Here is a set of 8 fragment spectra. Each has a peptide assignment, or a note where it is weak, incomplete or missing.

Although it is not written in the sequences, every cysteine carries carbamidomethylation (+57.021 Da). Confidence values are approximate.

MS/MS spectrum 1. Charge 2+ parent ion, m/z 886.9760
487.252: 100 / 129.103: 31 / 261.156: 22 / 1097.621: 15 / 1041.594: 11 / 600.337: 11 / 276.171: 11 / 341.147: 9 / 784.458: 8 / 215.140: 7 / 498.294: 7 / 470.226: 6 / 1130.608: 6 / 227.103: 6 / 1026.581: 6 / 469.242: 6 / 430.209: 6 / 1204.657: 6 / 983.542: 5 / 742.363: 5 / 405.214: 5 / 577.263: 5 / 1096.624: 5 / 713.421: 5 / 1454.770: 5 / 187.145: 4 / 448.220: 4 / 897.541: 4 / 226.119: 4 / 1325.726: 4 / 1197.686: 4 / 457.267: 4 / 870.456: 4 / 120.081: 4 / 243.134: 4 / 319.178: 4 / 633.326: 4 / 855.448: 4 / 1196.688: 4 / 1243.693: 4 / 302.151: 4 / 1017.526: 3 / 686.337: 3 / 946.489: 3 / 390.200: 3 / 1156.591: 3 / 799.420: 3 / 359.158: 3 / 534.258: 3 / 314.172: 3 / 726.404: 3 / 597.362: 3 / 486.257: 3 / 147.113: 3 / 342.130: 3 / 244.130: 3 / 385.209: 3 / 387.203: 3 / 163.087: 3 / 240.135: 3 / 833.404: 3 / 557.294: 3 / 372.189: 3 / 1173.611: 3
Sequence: [+42.0106]-FKEEVAEIALIPENK with an M+1 precursor (almost certain)
Modifications: acetylation on the N-terminus | Order taken from the database: F1-K2
Explained peaks: 147.113 [y1], 261.156 [y2], 390.200 [y3], 487.252 [y4], 600.337 [y5], 713.421 [y6], 784.458 [y7], 897.541 [y8], 1026.581 [y9], 1097.621 [y10], 1196.688 [y11], 1325.726 [y12], 1454.770 [y13], 129.103 [y1-H2O], 244.130 [y2-NH3], 372.189 [y3-H2O], 469.242 [y4-H2O], 470.226 [y4-NH3], 215.140 [internal EI-CO], 227.103 [internal PE], 243.134 [internal EI], 314.172 [internal AEI], 341.147 [internal PEN], 385.209 [internal AEIA], 486.257 [internal KEEV], 120.081 [imm F], 1197.686 [y11 13C]

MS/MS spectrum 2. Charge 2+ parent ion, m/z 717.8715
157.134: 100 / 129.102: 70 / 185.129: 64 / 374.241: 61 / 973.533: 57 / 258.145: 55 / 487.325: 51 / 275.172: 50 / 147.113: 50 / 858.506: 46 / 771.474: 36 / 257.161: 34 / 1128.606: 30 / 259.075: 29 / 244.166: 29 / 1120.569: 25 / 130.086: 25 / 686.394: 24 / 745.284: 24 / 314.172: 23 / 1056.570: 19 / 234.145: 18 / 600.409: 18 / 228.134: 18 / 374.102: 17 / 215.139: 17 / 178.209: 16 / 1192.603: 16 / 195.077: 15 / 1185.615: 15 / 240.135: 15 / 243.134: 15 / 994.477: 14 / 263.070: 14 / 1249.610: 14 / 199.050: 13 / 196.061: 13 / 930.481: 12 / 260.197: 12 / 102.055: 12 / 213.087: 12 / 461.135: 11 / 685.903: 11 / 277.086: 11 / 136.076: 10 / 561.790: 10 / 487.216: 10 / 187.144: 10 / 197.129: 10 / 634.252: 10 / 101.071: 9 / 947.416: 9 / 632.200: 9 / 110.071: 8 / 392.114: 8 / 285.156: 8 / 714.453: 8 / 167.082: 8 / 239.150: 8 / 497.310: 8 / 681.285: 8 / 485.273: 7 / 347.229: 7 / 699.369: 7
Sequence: ALEM[+15.9949]DSGNILVQK with an M+1 precursor (almost certain)
Modifications: oxidation on M4 | Order taken from the database: A1-L2
Explained peaks: 147.113 [y1], 275.172 [y2], 374.241 [y3], 487.325 [y4], 600.409 [y5], 714.453 [y6], 771.474 [y7], 858.506 [y8], 973.533 [y9], 1120.569 [y10], 1249.610 [y11], 185.129 [b2], 314.172 [b3], 947.416 [b9], 129.102 [y1-H2O], 130.086 [y1-NH3], 257.161 [y2-H2O], 258.145 [y2-NH3], 1056.570 [y10-CH4SO], 1185.615 [y11-CH4SO], 157.134 [a2], 215.139 [internal LE-CO], 228.134 [internal NI], 243.134 [internal LE], 259.075 [internal EM[+15.9949]-H2O], 263.070 [internal M[+15.9949]D], 277.086 [internal EM[+15.9949]], 285.156 [internal GNI], 374.102 [internal EM[+15.9949]D-H2O], 392.114 [internal EM[+15.9949]D], 101.071 [imm Q], 102.055 [imm E]

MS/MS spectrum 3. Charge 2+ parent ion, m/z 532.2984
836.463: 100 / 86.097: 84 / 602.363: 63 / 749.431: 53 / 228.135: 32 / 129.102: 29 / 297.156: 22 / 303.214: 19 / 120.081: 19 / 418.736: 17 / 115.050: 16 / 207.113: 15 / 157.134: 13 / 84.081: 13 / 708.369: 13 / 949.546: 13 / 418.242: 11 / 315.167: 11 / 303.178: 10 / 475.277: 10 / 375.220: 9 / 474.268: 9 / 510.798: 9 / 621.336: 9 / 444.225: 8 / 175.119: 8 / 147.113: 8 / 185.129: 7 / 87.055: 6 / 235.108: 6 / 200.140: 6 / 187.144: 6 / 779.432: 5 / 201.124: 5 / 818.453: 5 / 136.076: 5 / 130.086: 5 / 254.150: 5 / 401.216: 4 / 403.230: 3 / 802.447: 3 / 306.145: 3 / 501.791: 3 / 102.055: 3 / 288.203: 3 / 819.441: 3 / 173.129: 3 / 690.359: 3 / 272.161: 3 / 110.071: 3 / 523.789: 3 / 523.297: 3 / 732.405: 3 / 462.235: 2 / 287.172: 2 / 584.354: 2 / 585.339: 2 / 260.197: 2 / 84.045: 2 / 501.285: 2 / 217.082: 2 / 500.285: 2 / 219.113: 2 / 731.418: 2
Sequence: [+42.0106]-ALSFAIDRK with an M+1 precursor (highly likely)
Modifications: acetylation on the N-terminus | Order taken from the database: A5-I6
Explained peaks: 147.113 [y1], 303.214 [y2], 418.242 [y3], 602.363 [y5], 749.431 [y6], 375.220 [y6++], 836.463 [y7], 418.736 [y7++], 949.546 [y8], 475.277 [y8++], 129.102 [y1-H2O], 130.086 [y1-NH3], 401.216 [y3-NH3], 584.354 [y5-H2O], 585.339 [y5-NH3], 731.418 [y6-H2O], 732.405 [y6-NH3], 818.453 [y7-H2O], 819.441 [y7-NH3], 157.134 [internal AI-CO], 173.129 [internal LS-CO], 185.129 [internal AI], 201.124 [internal LS], 207.113 [internal SF-CO], 219.113 [internal FA], 235.108 [internal SF], 306.145 [internal SFA], 84.081 [imm K-NH3], 86.097 [imm L/I], 120.081 [imm F]

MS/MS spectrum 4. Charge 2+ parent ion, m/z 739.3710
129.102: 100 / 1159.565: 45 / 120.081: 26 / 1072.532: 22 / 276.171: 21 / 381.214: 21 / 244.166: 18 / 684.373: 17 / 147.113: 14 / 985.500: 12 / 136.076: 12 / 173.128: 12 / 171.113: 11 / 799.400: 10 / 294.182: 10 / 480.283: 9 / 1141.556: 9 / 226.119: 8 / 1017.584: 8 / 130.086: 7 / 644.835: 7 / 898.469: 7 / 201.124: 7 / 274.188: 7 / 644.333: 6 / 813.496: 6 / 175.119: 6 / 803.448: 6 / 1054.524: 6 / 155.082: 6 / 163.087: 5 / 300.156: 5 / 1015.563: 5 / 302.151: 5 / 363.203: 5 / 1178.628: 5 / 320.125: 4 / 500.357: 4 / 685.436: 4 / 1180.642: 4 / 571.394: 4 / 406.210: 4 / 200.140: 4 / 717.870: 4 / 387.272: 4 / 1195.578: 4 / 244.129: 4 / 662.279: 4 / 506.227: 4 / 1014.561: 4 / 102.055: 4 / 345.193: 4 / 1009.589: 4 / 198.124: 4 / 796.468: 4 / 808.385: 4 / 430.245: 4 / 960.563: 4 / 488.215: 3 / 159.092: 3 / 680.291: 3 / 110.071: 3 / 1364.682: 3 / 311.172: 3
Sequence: [+42.0106]-FKSSSVDGFVSFK with an M+1 precursor (almost certain)
Modifications: acetylation on the N-terminus | Order taken from the database: G8-F9
Explained peaks: 147.113 [y1], 294.182 [y2], 381.214 [y3], 480.283 [y4], 684.373 [y6], 799.400 [y7], 898.469 [y8], 985.500 [y9], 1072.532 [y10], 1159.565 [y11], 644.333 [y12++], 129.102 [y1-H2O], 130.086 [y1-NH3], 276.171 [y2-H2O], 363.203 [y3-H2O], 1054.524 [y10-H2O], 1141.556 [y11-H2O], 320.125 [internal DGF], 120.081 [imm F], 644.835 [y12++ 13C]

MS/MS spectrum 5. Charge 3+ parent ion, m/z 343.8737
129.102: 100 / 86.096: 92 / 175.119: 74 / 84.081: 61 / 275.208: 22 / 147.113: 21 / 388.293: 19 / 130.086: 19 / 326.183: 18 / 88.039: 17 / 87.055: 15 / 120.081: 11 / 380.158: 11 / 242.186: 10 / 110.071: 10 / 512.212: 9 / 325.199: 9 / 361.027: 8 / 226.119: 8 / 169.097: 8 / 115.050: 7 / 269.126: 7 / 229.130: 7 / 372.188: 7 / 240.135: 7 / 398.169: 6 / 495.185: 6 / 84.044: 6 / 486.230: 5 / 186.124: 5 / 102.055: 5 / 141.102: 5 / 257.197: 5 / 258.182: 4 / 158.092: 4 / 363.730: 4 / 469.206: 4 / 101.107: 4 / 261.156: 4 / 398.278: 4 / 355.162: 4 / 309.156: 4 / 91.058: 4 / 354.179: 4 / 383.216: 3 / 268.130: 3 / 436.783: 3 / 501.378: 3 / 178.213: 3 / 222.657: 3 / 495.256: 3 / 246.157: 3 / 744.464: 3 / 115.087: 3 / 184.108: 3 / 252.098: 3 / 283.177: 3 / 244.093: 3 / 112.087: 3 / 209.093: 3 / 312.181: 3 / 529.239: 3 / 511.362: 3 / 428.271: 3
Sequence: [+42.0106]-NKENILKK with an M+1 precursor (about even); else [+42.0106]-N[+0.9840]KENILKK (less likely)
The extra dalton could be deamidation or an isotope peak.
Explained peaks for the leading candidate: 147.113 [y1], 275.208 [y2], 388.293 [y3], 501.378 [y4], 744.464 [y6], 436.783 [y7++], 129.102 [y1-H2O], 130.086 [y1-NH3], 257.197 [y2-H2O], 258.182 [y2-NH3], 363.730 [y6-H2O++], 428.271 [y7-NH3++], 268.130 [b2-NH3], 354.179 [internal KEN-H2O], 372.188 [internal KEN], 84.044 [imm E-H2O], 84.081 [imm K-NH3], 86.096 [imm L/I], 87.055 [imm N], 101.107 [imm K], 102.055 [imm E]

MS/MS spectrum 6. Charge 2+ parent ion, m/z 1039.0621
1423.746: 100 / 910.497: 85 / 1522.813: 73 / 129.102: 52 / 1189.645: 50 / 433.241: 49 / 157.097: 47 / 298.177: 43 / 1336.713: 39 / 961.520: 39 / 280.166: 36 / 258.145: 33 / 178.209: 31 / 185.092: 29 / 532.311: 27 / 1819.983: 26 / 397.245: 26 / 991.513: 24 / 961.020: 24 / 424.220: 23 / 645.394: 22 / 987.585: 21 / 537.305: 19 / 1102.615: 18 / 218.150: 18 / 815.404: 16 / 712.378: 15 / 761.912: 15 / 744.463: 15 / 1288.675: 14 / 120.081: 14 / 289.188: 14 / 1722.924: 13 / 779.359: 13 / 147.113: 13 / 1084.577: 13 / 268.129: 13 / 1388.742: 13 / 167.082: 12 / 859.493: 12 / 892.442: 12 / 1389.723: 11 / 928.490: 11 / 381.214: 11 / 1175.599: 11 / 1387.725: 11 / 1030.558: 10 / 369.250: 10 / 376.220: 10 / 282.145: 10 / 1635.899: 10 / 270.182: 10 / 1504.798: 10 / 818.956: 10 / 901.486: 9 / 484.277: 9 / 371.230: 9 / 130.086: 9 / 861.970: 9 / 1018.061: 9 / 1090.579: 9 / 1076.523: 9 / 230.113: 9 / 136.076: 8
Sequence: [+42.0106]-ITPSIVSFSDKDVLVGSAAK with an M+1 precursor (almost certain)
Modifications: acetylation on the N-terminus | Order taken from the database: none
Explained peaks: 147.113 [y1], 218.150 [y2], 289.188 [y3], 376.220 [y4], 433.241 [y5], 532.311 [y6], 645.394 [y7], 744.463 [y8], 859.493 [y9], 987.585 [y10], 1102.615 [y11], 1189.645 [y12], 1336.713 [y13], 1423.746 [y14], 712.378 [y14++], 1522.813 [y15], 761.912 [y15++], 1635.899 [y16], 1722.924 [y17], 861.970 [y17++], 1819.983 [y18], 910.497 [y18++], 961.020 [y19++], 129.102 [y1-H2O], 130.086 [y1-NH3], 1504.798 [y15-H2O], 901.486 [y18-H2O++], 157.097 [internal VG], 167.082 [internal PS-H2O], 185.092 [internal PS], 230.113 [internal SAA], 270.182 [internal LVG], 280.166 [internal PSI-H2O], 298.177 [internal PSI], 369.250 [internal VLVG], 397.245 [internal PSIV], 484.277 [internal PSIVS], 120.081 [imm F], 961.520 [y19++ 13C]

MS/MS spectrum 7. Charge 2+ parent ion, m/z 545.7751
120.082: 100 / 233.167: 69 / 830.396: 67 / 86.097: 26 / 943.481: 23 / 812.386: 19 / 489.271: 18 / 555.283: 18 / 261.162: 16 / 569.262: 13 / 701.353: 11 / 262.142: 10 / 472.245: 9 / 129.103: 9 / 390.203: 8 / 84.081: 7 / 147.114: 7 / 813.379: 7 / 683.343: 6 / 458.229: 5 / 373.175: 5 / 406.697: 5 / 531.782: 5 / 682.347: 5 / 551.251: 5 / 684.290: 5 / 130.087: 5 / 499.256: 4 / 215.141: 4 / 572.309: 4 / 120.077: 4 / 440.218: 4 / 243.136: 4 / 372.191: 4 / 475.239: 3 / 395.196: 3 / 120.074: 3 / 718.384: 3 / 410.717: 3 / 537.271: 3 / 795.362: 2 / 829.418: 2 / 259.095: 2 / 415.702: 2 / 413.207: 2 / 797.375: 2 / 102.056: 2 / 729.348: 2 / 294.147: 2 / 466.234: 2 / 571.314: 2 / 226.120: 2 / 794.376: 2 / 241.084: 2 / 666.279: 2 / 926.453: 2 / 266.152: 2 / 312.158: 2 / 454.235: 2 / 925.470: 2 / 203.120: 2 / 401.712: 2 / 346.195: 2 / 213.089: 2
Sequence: not identified

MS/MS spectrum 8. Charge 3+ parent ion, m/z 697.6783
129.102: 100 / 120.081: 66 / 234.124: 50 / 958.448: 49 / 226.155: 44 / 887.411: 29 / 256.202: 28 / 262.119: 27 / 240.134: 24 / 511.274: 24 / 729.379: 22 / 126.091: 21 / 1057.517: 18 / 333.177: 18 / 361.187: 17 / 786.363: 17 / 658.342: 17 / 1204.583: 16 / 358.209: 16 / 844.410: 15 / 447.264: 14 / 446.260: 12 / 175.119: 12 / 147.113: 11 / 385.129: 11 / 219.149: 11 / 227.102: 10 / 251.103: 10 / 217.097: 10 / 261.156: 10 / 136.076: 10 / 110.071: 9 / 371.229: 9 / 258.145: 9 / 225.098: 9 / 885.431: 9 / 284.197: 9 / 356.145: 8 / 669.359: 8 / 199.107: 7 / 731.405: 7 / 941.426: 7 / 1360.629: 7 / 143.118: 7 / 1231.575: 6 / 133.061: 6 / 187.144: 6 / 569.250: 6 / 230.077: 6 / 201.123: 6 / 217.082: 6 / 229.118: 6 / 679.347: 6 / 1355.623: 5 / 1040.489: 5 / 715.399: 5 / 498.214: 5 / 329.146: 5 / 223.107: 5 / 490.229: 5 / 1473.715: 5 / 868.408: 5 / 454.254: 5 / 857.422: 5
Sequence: unassigned

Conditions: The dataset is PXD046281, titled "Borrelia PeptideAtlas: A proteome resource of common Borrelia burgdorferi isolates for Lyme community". Taxonomy: Borreliella burgdorferi.